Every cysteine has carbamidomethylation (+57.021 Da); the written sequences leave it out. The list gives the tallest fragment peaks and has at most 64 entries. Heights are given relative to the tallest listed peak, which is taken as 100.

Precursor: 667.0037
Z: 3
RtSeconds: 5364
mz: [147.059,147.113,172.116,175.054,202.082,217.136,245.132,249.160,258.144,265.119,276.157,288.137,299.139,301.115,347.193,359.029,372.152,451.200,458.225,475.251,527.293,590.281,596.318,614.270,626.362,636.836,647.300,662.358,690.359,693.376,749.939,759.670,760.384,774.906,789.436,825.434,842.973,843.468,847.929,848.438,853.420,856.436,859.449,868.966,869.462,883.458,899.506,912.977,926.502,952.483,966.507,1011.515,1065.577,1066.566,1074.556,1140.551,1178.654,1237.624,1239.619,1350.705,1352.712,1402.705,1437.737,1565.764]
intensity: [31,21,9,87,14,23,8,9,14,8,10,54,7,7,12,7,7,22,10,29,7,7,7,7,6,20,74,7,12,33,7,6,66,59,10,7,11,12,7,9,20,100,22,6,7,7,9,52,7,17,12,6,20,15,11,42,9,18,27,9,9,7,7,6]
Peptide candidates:
1. (+43.01)-MLYYLRQEVIGDQAEK | high
Modifications: carbamylation on the N-terminus | Chemical formula: C88H139N23O28S | Calculated mass: 1997.9881 Da | Error: +0.6 ppm | Matched intensity: 73% | From protein: Chromodomain-helicase-DNA-binding protein 8 (CHD8, Q9HCK8) | Position in protein: 1583-1598 | Species: Homo sapiens | Order not shown by the fragments: none
Peak labels: 856.436 = y14 2+, 175.054 = b1, 647.300 = y6, 760.384 = y7, 774.906 = y13 2+, 288.137 = b2, 912.977 = y15 2+, 1140.551 = b8, 693.376 = y12 2+, 147.059 = a1, 475.251 = y4, 1239.619 = b9, 451.200 = b3, 859.449 = y8, 147.113 = y1, 853.420 = b14-H2O 2+, 636.836 = y11 2+, 258.144 = y2-H2O, 347.193 = y3, 276.157 = y2, 458.225 = y4-NH3, 848.438 = y14-NH3 2+ isotope, 1352.712 = b10, 301.115 = internal GDQ, 614.270 = b4, 883.458 = b6, 596.318 = internal YYLR, 527.293 = internal LRQE, 372.152 = internal GDQA, 590.281 = y5, 847.929 = y14-NH3 2+, 1011.515 = b7

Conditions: The sample was obtained from Homo sapiens. Recorded for this sample: strain: U2OS; treatment: hydroxyurea; time: 24 h; extract: His10-SUMO-2 conjugate purification (denaturing). Enzyme used for proteolysis: trypsin. Method used for fragmentation: HCD.